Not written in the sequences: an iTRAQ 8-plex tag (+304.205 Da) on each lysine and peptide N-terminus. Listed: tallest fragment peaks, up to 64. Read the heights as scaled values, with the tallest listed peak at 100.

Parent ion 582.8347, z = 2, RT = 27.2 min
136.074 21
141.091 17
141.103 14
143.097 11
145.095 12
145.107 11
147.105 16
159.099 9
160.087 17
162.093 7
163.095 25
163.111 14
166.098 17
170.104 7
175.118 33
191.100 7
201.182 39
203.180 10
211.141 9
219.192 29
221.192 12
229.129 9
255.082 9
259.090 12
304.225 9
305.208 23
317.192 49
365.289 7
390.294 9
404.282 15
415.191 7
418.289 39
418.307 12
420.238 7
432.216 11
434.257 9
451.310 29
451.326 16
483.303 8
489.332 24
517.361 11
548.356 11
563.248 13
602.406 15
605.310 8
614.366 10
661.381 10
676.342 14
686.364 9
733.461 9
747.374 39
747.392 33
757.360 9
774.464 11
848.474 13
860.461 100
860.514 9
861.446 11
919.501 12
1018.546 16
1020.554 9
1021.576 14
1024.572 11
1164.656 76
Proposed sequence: LAIMDAAR, probability 99%
Modifications: only the fixed ones
Theoretical neutral mass: 1163.6639 Da
Precursor error: -7.8 ppm
Backbone bonds with an ion: 7 of 7
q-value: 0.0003
From protein: Type 2 DNA topoisomerase 6 subunit B (top6B, A0A097QW91)
Residues: 486-493
Species: Thermococcus eurythermalis
Precursor neutral mass: 1163.655 Da
Peak labels: 175.118 (y1), 317.192 (y3), 432.216 (y4), 563.248 (y5), 676.342 (y6), 747.374 (y7), 418.289 (b1), 489.332 (b2), 602.406 (b3), 733.461 (b4), 848.474 (b5), 919.501 (b6), 229.129 (y2-NH3), 415.191 (y4-NH3), 390.294 (a1), 1164.656 (parent), 305.208 (cleaved tag)

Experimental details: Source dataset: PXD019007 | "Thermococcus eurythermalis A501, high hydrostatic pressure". The sample comes from Thermococcus eurythermalis. The peptides come from proteins digested with trypsin. Which instrument? TripleTOF 5600.